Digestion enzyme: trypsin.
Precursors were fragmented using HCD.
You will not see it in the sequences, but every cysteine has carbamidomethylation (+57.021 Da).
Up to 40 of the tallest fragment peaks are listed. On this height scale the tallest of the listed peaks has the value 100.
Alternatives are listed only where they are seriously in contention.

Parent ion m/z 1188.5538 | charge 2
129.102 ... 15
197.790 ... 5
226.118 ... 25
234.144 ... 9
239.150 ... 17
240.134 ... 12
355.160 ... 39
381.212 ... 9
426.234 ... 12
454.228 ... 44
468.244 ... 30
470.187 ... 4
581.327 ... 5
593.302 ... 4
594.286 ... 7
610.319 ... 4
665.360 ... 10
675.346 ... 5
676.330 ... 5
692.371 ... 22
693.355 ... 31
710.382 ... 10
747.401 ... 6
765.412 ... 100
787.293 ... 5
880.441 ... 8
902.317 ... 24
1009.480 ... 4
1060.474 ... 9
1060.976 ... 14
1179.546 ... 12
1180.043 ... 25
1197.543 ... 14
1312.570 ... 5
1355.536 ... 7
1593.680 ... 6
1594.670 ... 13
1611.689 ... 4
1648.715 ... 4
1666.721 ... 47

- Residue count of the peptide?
  Residues: 21.

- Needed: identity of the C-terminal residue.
  Lysine, i.e. K.

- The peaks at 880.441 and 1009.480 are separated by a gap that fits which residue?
  Delta = 129.039; match: glutamate (E) (residue mass 129.043).

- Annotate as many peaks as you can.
  - 234.14: y2 +SK
- 381.21: y3 +F
- 468.24: y4 +S
- 581.33: y5 +I
- 765.41: y7 +PS
- 880.44: y8 +D
- 1009.48: y9 +E
- 1197.54: y11 +GM
- 1312.57: y12 +N(deam)
- 1666.72: y15 +PQE
- 1060.47: y19(2+)
- 710.38: b6
- 1611.69: b14
- 129.10: y1-18
- 747.40: y7-18
- 1648.72: y15-18
- 239.15: b2-18
- 240.13: b2-17
- 593.30: b5-18
- 594.29: b5-17
- 692.37: b6-18
- 693.36: b6-17
- 1593.68: b14-18
- 1594.67: b14-17
- 1180.04: prec-17(2+)
- 226.12: internal PQ
- 355.16: internal PQE
- 454.23: internal PQEV
- 470.19: internal PQEN(deam)
- 1060.98: y19(2+) M+1

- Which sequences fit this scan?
  QKPQEVPQEN(deam)GMEDPSISFSK (0.99)

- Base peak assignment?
  That peak, m/z 765.412, is y7: the last 7 residues (PSISFSK), charge 1+.

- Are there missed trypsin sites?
  None.

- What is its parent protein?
  Nucleolar protein 56 (NOP56, O00567), residues 485 to 505.

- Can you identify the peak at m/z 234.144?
  That's y2 at m/z 234.144, in other words the last 2 residues (SK), charge 1+.